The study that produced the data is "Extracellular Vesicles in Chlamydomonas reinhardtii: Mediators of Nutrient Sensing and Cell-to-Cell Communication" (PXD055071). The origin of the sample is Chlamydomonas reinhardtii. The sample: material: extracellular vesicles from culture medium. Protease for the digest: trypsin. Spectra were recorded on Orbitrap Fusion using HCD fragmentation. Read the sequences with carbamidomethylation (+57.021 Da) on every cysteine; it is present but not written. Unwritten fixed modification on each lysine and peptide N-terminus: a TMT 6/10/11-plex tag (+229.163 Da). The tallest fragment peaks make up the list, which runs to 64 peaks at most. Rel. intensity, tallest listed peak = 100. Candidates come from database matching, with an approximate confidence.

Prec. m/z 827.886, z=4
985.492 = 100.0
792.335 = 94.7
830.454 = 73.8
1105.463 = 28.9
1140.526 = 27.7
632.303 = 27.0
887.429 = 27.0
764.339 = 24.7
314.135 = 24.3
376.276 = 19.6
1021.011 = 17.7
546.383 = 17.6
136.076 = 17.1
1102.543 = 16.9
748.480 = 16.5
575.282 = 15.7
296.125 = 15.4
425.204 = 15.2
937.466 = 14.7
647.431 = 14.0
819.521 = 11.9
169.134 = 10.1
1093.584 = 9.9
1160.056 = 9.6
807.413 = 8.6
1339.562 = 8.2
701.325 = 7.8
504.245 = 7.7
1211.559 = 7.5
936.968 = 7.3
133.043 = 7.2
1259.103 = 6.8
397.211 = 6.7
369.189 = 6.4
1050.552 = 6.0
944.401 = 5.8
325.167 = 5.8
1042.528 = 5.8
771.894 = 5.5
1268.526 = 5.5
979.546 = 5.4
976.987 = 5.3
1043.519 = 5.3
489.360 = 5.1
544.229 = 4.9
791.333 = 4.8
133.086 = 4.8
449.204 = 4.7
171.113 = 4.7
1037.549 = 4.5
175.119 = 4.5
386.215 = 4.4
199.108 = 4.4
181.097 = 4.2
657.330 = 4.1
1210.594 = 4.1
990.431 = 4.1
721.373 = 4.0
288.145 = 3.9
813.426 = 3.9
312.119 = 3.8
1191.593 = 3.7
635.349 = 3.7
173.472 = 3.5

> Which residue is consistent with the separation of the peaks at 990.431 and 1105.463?
The step is 115.032; aspartate (D) has residue mass 115.027 and matches it.

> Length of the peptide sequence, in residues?
The peptide has 27 residues.

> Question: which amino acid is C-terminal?
Arginine (R).

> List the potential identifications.
NCAGCPTDYAPVCATGWRPDPVTFPNR
Match probability: 0.99

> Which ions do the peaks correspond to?
Imm-C(cam) 133.043
Imm-Y 136.076
internal PT-CO 171.113
y1 175.119
internal PT-H2O 181.097
internal PT 199.108
internal PTD-H2O 296.125
internal PTD 314.135
y3-NH3 369.189
y3 386.215
b2 504.245
b3 575.282
b4 632.303
y17+++ 657.330
y12++ 721.373
a5 764.339
y13++ 771.894
b5 792.335
y14++ 807.413
y7-NH3 813.426
y7 830.454
y15++ 887.429
y16++ 936.968
y16++ 13C 937.466
y17++ 985.492
b7 990.431
y18++ 1021.011
y9 1042.528
y19++ 1102.543
b8 1105.463
y20++ 1160.056
y22++ 1259.103
b9 1268.526
b10 1339.562

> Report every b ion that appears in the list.
b2, b3, b4, b5, b7, b8, b9 and b10.

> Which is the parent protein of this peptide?
Kazal-like domain-containing protein (CHLRE_14g632450v5, A0A2K3CYT0), residues 929 to 955.

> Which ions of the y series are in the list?
y1, y3, y7, y9, y12, y13, y14, y15, y16, y17, y18, y19, y20 and y22.